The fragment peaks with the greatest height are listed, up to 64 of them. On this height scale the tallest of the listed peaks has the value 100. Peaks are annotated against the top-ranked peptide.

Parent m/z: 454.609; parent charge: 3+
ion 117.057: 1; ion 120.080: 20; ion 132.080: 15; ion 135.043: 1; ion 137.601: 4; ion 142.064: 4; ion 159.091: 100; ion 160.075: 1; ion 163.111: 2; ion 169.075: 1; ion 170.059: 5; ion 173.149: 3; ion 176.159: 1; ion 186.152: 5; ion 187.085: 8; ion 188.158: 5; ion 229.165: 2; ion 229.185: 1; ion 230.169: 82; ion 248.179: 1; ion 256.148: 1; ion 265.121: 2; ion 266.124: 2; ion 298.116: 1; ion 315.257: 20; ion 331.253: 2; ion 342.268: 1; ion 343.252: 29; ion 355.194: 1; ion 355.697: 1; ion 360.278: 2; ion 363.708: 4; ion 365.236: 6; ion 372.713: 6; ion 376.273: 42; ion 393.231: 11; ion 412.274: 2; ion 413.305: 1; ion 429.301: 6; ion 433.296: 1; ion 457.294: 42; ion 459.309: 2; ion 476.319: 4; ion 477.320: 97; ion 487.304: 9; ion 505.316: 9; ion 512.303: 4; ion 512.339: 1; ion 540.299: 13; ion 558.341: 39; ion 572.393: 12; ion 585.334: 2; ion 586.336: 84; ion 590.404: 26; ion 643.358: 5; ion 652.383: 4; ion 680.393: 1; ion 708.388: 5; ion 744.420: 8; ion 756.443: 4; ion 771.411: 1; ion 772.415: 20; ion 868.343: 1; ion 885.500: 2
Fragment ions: immonium W 159.091, intact tag 230.169, a1 315.257, b1 343.252, y1 376.273, a2 429.301, b2 457.294, y2-H2O 459.309, y2 477.320, a3 558.341, y3-H2O 572.393, b3 586.336, y3 590.404, a4 744.420, b4 772.415, b5 885.500
Match: [+229.1629]-INEWLTK[+229.1629]
Assignment confidence: secure
Also possible: none
Modified residues: a TMT 6/10/11-plex tag on the N-terminus and a TMT 6/10/11-plex tag on K7
Formula: C58[13C]8H106N12[15N]2O16
Calculated monoisotopic mass: 1360.8120 Da
Intensity explained: 76%
Bond coverage: 6 of 6
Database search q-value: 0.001

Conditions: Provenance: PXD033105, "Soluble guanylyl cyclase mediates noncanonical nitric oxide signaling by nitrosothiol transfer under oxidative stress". Species in the dataset: Mus musculus and Rattus norvegicus. Peptides were generated by digestion with trypsin. The instrument in this experiment was Q Exactive HF.